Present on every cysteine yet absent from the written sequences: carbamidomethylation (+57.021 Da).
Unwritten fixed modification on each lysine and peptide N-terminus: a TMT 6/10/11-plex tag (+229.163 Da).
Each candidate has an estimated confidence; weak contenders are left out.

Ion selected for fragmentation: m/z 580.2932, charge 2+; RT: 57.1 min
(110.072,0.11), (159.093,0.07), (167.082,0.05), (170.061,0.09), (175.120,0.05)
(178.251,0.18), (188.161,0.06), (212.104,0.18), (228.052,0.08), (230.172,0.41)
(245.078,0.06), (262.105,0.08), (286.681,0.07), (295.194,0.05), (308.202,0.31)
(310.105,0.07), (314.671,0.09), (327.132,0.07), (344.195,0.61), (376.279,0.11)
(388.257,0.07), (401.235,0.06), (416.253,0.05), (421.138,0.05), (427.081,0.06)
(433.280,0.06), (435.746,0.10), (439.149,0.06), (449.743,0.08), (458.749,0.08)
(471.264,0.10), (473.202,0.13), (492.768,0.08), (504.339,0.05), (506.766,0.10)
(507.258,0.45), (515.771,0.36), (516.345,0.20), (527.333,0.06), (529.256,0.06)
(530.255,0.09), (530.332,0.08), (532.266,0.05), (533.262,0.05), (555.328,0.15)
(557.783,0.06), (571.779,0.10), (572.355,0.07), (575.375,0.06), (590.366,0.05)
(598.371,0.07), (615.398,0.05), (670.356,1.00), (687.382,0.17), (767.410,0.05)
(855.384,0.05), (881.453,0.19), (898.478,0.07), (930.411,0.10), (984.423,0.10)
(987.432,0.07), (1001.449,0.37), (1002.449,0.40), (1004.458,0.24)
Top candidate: WRDPNNE
Reliability: confident
Formula: C47[13C]4H75N14[15N]O16
Matched intensity: 33%
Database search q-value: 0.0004
Protein match: Type I restriction enzyme endonuclease subunit (Dhaf_3955, B8FSI0)
Position in protein: 1036-1042
Ion assignments:
159.093	immonium W
230.172	whole tag
245.078	y2-17
262.105	y2
327.132	DPN internal
388.257	a1
416.253	b1
449.743	b5^2
473.202	y4
506.766	b6^2
555.328	b2-17
571.779	parent-17^2
572.355	b2
670.356	b3-17
687.382	b3
767.410	b4-17
881.453	b5-17
898.478	b5

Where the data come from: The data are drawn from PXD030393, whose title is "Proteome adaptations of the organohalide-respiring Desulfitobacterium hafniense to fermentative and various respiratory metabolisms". Taxonomy: Desulfitobacterium hafniense DCB-2. The sample: strain: DCB-2; material: cells; extract: OFF-Gel peptide fraction; fraction: 02. Proteins were digested with trypsin. Data were collected with HCD fragmentation on Orbitrap Fusion Lumos.